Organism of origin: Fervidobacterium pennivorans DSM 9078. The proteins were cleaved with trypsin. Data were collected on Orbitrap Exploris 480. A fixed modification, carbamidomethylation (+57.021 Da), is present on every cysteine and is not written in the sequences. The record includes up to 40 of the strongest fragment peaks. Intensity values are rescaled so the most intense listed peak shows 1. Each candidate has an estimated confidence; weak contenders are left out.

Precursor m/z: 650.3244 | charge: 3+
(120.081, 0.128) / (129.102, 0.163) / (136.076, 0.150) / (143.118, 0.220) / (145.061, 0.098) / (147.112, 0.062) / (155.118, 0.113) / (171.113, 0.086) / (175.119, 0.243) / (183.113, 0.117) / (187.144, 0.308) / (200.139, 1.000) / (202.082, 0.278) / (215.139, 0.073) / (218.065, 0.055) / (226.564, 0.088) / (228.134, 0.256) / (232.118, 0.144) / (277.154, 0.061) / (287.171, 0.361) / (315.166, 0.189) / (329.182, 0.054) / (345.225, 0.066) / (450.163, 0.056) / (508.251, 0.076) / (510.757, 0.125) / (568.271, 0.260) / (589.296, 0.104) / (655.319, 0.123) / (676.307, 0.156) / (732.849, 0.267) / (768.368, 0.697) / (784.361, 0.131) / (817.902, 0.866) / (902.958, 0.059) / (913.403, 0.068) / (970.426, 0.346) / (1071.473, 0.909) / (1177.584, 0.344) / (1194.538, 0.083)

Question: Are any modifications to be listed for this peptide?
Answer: No modification to report.

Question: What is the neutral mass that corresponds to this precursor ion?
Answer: With 1.00728 as the proton mass, (m/z − 1.00728) × 3 = 1947.951 Da.

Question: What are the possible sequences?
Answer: SGGIVAITDDRCMVEVAR
Confidence in the match: 99%

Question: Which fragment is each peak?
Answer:
GI-CO internal 143.118
b2 145.061
GI internal 171.113
y1 175.119
IT-CO internal 187.144
b3 202.082
IT internal 215.139
GGI internal 228.134
y5^2 287.171
b4 315.166
y3 345.225
y8^2 510.757
y9^2 568.271
y11^2 676.307
y12^2 732.849
y13^2 768.368
y14^2 817.902
y16^2 902.958

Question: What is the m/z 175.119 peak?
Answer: The m/z 175.119 peak is y1, meaning the last residue (R), charge 1+.